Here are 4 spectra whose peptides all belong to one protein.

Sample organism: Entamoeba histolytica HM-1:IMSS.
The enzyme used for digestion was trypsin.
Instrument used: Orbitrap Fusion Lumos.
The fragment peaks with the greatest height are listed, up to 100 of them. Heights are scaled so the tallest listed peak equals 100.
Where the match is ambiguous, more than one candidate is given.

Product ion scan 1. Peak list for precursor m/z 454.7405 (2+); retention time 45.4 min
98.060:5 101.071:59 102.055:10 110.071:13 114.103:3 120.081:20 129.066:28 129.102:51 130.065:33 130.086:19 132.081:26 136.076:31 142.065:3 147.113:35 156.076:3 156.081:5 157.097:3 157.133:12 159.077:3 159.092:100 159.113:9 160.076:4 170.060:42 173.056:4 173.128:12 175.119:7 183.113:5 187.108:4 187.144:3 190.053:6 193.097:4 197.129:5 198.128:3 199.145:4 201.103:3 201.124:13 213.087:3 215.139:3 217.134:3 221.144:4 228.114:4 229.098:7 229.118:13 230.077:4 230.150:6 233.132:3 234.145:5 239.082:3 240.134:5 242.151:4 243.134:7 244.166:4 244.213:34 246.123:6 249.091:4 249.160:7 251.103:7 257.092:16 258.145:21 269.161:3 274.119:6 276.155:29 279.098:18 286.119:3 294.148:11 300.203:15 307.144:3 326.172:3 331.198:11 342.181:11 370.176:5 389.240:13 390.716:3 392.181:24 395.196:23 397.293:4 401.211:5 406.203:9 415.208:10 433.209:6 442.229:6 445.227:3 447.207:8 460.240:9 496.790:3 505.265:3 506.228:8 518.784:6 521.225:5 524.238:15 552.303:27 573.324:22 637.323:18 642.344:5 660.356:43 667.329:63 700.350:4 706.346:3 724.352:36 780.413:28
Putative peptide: GAIDYIEK
Match confidence: confident
Peak annotations: 101.07 -> a2; 102.06 -> immonium E; 129.07 -> b2; 129.10 -> y1-18; 130.09 -> y1-17; 136.08 -> immonium Y; 147.11 -> y1; 242.15 -> b3; 258.15 -> y2-18; 276.16 -> y2; 389.24 -> y3; 392.18 -> IDY internal; 505.27 -> IDYI internal; 521.23 -> DYIE internal; 552.30 -> y4; 667.33 -> y5; 780.41 -> y6
Looks chimeric with: WSLETM(+15.99)K, 2+, precursor 455.72. Ions: 274.12 -> b2; 294.15 -> y2; 395.20 -> y3; 524.24 -> y4; 637.32 -> y5; 724.35 -> y6

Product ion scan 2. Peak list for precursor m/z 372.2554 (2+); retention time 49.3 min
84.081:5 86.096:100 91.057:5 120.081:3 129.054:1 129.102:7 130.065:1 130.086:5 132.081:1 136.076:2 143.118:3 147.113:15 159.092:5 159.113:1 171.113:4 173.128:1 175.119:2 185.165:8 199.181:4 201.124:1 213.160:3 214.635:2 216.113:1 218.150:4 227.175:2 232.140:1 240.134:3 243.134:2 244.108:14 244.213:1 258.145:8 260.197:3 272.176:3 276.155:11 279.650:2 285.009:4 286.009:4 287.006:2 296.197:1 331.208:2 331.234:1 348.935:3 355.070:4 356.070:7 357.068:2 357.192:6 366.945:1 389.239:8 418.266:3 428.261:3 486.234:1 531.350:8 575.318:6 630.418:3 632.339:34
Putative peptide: IVISIAK
Match confidence: confident
Peak annotations: 84.08 -> immonium K-17; 86.10 -> immonium L/I; 129.10 -> y1-18; 130.09 -> y1-17; 147.11 -> y1; 185.17 -> a2; 201.12 -> y2-17; 213.16 -> b2; 218.15 -> y2; 331.23 -> y3; 418.27 -> y4; 531.35 -> y5; 630.42 -> y6

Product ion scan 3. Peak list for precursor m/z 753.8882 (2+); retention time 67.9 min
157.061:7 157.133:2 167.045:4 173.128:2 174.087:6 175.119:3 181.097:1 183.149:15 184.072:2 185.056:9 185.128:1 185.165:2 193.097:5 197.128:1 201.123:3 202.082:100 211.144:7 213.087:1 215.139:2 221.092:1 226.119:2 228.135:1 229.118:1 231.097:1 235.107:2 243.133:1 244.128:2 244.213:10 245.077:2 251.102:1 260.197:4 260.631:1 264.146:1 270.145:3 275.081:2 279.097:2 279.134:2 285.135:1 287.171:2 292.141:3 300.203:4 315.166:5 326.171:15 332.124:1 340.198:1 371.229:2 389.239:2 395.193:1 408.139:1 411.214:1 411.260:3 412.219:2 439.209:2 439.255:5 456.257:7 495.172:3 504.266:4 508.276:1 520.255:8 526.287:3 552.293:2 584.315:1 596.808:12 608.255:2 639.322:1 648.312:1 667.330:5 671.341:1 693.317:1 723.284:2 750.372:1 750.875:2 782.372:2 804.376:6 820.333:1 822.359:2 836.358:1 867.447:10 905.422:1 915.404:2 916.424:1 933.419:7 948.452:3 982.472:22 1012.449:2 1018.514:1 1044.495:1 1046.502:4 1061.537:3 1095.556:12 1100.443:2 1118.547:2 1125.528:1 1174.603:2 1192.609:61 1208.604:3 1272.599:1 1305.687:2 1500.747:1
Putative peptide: SNIPLDISYDEIK
Match confidence: confident
Peak annotations: 173.13 -> IS-28 internal; 174.09 -> a2; 183.15 -> IP-28 internal; 184.07 -> b2-18; 185.06 -> b2-17; 201.12 -> IS internal; 202.08 -> b2; 211.14 -> IP internal; 215.14 -> EI-28 internal; 228.14 -> NI internal; 229.12 -> LD internal; 243.13 -> EI internal; 245.08 -> DE internal; 251.10 -> SY internal; 260.20 -> y2; 279.10 -> YD internal; 287.17 -> a3; 315.17 -> b3; 326.17 -> PLD internal; 371.23 -> y3-18; 389.24 -> y3; 395.19 -> b4-17; 408.14 -> YDE internal; 412.22 -> b4; 439.26 -> IPLD internal; 495.17 -> SYDE internal; 504.27 -> y4; 508.28 -> b5-17; 526.29 -> PLDIS internal; 596.81 -> y10(2+); 667.33 -> y5; 867.45 -> y7; 982.47 -> y8; 1095.56 -> y9; 1174.60 -> y10-18; 1192.61 -> y10; 1305.69 -> y11

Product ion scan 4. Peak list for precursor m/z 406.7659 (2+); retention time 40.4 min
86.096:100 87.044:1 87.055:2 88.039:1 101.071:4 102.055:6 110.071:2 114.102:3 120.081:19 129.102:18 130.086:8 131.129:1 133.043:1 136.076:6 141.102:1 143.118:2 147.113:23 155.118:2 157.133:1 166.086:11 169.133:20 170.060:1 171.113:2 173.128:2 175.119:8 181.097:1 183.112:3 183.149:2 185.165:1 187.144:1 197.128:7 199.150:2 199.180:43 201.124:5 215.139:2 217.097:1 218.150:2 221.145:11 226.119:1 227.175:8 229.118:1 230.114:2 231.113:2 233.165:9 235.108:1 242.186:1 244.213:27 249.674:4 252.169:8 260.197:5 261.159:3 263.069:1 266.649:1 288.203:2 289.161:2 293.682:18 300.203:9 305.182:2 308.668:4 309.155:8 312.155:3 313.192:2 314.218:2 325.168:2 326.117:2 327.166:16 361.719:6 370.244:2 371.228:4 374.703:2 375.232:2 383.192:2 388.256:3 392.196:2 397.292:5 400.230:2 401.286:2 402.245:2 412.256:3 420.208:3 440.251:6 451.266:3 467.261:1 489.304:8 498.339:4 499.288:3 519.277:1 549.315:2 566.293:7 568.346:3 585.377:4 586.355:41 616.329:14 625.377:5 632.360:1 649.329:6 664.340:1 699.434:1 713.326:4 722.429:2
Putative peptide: IIPTQIK
Match confidence: confident
Peak annotations: 86.10 -> immonium L/I; 101.07 -> immonium Q; 129.10 -> y1-18; 130.09 -> y1-17; 147.11 -> y1; 199.18 -> a2; 227.18 -> b2; 230.11 -> TQ internal; 242.19 -> y2-18; 260.20 -> y2; 293.68 -> y5(2+); 309.16 -> PTQ-18 internal; 327.17 -> PTQ internal; 370.24 -> y3-18; 371.23 -> y3-17; 388.26 -> y3; 440.25 -> IPTQ internal; 489.30 -> y4; 568.35 -> y5-18; 586.36 -> y5; 699.43 -> y6

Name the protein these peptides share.
AP5B1 C-terminal domain-containing protein (EHI_023480, C4LUQ7).

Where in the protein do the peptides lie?
GAIDYIEK (177-184), IVISIAK (598-604), SNIPLDISYDEIK (856-868), IIPTQIK (904-910).

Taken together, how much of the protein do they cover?
Coverage by residue: 35 of 938 (4%).